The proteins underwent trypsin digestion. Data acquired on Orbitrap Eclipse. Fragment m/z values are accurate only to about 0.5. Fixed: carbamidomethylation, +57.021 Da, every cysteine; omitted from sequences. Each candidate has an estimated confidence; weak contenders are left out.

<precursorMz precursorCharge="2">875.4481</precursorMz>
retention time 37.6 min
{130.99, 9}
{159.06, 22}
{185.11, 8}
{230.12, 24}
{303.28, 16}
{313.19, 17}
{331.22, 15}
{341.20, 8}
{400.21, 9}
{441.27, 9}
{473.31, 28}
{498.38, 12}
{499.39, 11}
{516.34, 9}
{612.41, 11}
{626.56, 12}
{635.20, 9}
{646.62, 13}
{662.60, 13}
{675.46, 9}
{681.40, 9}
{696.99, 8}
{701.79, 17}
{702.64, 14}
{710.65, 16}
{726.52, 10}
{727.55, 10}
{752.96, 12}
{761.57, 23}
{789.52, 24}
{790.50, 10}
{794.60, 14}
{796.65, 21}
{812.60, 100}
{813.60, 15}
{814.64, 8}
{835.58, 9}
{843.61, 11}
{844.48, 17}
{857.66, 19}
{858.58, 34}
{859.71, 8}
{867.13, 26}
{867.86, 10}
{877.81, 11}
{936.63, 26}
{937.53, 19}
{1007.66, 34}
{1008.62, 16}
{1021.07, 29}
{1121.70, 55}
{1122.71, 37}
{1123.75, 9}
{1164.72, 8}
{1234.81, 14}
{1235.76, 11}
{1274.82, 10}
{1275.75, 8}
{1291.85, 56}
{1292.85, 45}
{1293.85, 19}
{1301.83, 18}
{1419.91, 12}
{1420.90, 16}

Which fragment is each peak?
303.28 -> y2+ +RK | 473.31 -> y4+ +AV | 675.46 -> y6+ +SD | 789.52 -> y7+ +N | 936.63 -> y8+ +F | 1007.66 -> y9+ +A | 1121.70 -> y10+ +N | 1234.81 -> y11+ +L | 1291.85 -> y12+ +G | 646.62 -> y12++ | 1419.91 -> y13+ +Q | 710.65 -> y13++ | 159.06 -> b2+ +SA | 230.12 -> b3+ +A | 331.22 -> b4+ +T | 516.34 -> b6+ +QG | 1274.82 -> y12-NH3+ | 313.19 -> b4-H2O+ | 441.27 -> b5-H2O+ | 498.38 -> b6-H2O+ | 612.41 -> b7-NH3+ | 726.52 -> b8-NH3+ | 130.99 -> a2+ | 796.65 -> y15++ or b9-H2O+ | 790.50 -> y7+ M+1 | 937.53 -> y8+ M+1 | 1008.62 -> y9+ M+1 | 1122.71 -> y10+ M+1 | 1235.76 -> y11+ M+1 | 1275.75 -> y12-NH3+ M+1 | 1292.85 -> y12+ M+1

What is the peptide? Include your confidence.
1) SAATQGLNAFNSDAVRK, 99%

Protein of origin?
Uncharacterized protein (TGME49_243930, S8F712), residues 245 to 261.

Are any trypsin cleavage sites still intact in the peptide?
1; cleavage was missed after R16.

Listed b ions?
b2, b3, b4 and b6.